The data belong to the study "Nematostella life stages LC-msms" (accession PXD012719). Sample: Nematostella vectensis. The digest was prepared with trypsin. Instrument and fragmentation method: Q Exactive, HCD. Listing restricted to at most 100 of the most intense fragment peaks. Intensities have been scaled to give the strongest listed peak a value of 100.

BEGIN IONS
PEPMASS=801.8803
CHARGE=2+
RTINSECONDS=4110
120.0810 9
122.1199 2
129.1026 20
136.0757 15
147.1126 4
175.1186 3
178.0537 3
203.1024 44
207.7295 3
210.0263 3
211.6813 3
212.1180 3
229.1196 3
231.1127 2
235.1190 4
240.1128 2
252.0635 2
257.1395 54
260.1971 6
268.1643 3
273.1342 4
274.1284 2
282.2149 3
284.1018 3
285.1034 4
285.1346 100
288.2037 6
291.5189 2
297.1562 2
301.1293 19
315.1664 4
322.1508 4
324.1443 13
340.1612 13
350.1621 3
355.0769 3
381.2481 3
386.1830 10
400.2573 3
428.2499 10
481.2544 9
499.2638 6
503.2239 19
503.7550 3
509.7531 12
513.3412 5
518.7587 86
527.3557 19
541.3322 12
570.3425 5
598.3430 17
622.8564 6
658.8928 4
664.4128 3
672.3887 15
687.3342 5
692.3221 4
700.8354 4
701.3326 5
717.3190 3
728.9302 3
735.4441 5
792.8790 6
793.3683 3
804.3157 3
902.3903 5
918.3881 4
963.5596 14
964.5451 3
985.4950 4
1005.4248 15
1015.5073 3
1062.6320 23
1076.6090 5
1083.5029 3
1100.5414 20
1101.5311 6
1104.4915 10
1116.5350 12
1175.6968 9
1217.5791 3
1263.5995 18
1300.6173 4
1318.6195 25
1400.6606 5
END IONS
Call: HFTLVSSNVDYHPS (very high)
Formula: C72H103N19O23; Mass error: -0.9 ppm; Bond coverage: 10 of 13; From protein: Bactericidal permeability-increasing protein (NEMVEDRAFT_v1g170435, A7SGM5); Species: Nematostella vectensis; Neutral mass: 1601.746 Da; Termini: one end was not made by the enzyme; Stretches of unproven order: H1-F2, S7-N8, P13-S14
Annotated peaks: F immonium (120.0810), Y immonium (136.0757), y2 (203.1024), int(HP) (235.1190), a2 (257.1395), int(YH-CO) (273.1342), b2 (285.1346), int(YH) (301.1293), y3-H2O (322.1508), y3 (340.1612), b3 (386.1830), b4-H2O (481.2544), b4 (499.2638), y4 (503.2239), a5 (570.3425), b5 (598.3430), b12-NH3++ (692.3221), b12++ (700.8354), b12++ 13C (701.3326), y6 (717.3190), precursor-H2O++ (792.8790), precursor-NH3++ (793.3683), y8 (918.3881), b9 (985.4950), y9 (1005.4248), b10-NH3 (1083.5029), b10 (1100.5414), y10 (1104.4915), y11 (1217.5791), b11 (1263.5995), y12-H2O (1300.6173), y12 (1318.6195), b12 (1400.6606)